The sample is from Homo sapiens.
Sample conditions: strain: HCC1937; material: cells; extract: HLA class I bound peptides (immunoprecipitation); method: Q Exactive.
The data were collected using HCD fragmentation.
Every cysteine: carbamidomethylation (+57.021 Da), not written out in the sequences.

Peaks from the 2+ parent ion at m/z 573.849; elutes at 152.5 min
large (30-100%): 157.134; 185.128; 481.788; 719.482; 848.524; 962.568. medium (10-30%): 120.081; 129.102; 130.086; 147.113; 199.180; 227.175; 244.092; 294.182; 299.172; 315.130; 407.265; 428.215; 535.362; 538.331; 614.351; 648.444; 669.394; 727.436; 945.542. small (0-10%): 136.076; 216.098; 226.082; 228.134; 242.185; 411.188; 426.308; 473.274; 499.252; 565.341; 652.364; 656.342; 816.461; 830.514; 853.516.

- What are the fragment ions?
  120.081 → imm. F
129.102 → y1-H2O
130.086 → y1-NH3
147.113 → y1
157.134 → a2
185.128 → b2
216.098 → internal NE-CO
226.082 → internal NE-H2O
228.134 → internal LN
242.185 → internal LK
244.092 → internal NE
294.182 → y2
299.172 → b3
315.130 → internal NEA
407.265 → y3
411.188 → b4-NH3
426.308 → internal ALKL
428.215 → b4
473.274 → y8-NH3 2+
481.788 → y8 2+
499.252 → b5
535.362 → y4
538.331 → y9 2+
648.444 → y5
719.482 → y6
830.514 → y7-H2O
848.524 → y7
853.516 → b8
945.542 → y8-NH3
962.568 → y8

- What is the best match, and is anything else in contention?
  ALNEALKLFK
Probability: 99%

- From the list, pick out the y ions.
  y1, y2, y3, y4, y5, y6, y7, y8 and y9.